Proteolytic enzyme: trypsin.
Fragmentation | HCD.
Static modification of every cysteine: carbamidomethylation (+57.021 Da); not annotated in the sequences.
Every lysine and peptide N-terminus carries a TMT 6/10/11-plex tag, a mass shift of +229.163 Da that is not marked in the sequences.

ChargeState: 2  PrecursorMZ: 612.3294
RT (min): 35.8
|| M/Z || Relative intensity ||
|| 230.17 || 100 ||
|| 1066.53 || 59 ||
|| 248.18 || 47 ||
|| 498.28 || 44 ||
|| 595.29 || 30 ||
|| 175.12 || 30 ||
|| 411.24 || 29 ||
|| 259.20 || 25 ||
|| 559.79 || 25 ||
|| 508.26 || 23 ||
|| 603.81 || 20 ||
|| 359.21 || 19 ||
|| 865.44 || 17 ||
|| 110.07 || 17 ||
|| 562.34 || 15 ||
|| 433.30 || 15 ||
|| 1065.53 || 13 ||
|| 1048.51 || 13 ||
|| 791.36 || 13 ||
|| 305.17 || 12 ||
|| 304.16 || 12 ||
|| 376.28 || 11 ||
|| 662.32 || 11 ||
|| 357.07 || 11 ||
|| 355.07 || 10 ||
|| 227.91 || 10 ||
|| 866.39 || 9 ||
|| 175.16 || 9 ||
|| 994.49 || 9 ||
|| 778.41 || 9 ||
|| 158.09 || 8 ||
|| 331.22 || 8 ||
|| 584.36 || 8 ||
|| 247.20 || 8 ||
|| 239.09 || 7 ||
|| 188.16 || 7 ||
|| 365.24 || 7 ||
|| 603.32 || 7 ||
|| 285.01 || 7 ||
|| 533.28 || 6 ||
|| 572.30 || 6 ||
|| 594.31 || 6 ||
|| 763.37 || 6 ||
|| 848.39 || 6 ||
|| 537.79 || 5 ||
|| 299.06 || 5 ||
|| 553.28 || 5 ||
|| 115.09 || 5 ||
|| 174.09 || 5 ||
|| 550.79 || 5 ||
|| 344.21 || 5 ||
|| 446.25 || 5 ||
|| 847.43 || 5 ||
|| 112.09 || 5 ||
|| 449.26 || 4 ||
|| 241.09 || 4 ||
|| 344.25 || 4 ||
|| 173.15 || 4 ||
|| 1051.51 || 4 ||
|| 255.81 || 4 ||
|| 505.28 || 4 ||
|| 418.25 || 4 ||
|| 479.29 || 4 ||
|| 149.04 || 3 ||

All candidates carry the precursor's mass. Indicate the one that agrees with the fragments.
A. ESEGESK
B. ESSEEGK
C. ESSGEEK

Chosen: B (ESSEEGK). b and y ions matched to peaks: 6 for A, 11 for B and 7 for C.

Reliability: near certain
Matched peaks: y1 (376.28) | y2 (433.30) | y3 (562.34) | y5 (778.41) | y6 (865.44) | b1 (359.21) | b2 (446.25) | b3 (533.28) | b4 (662.32) | b5 (791.36) | b6 (848.39) | y6-H2O (847.43) | a1 (331.22) | a2 (418.25) | a3 (505.28) | a5 (763.37) | precursor-H2O++ (603.32) | precursor-NH3++ (603.81) | intact tag (230.17)